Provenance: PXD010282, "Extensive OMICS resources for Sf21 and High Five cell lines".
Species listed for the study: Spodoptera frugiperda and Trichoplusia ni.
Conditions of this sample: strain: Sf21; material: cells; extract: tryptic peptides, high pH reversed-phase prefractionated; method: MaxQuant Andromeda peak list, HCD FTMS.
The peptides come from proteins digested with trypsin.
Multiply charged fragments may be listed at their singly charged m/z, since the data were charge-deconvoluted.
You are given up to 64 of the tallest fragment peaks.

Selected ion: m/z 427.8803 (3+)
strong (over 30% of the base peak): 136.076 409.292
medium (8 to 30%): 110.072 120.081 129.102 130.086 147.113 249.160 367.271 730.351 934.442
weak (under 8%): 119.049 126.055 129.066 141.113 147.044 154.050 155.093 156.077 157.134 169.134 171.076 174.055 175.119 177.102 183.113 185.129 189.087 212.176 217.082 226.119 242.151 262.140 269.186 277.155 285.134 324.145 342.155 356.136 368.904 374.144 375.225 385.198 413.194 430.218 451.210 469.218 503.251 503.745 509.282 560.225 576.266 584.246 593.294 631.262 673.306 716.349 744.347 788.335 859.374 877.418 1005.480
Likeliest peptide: YLAGFHW(diox)LDK (0.90)
Modifications: dioxidation on W7 | Molecular formula: C62H84N14O16 | Calculated mass: 1280.6190 Da | Error: +0.1 ppm | Precursor neutral mass: 1280.619 Da | Order not fixed by the main ion series: Y1-L2
Annotation: 136.076 = Imm-Y; 120.081 = Imm-F; 249.160 = a2; 730.351 = y5; 110.072 = Imm-H; 129.102 = y1-H2O; 147.113 = y1; 934.442 = y7; 130.086 = y1-NH3; 157.134 = internal LA-CO; 356.136 = internal HW(diox); 593.294 = y4; 262.140 = y2; 584.246 = internal HW(diox)LD; 877.418 = y6; 576.266 = y4-NH3; 285.134 = internal FH; 560.225 = internal GFHW(diox); 185.129 = internal LA; 413.194 = internal AGFH; 342.155 = internal GFH; 469.218 = internal HW(diox)L; 277.155 = b2; 1005.480 = y8; 375.225 = y3; 129.066 = internal AG; 242.151 = internal LAG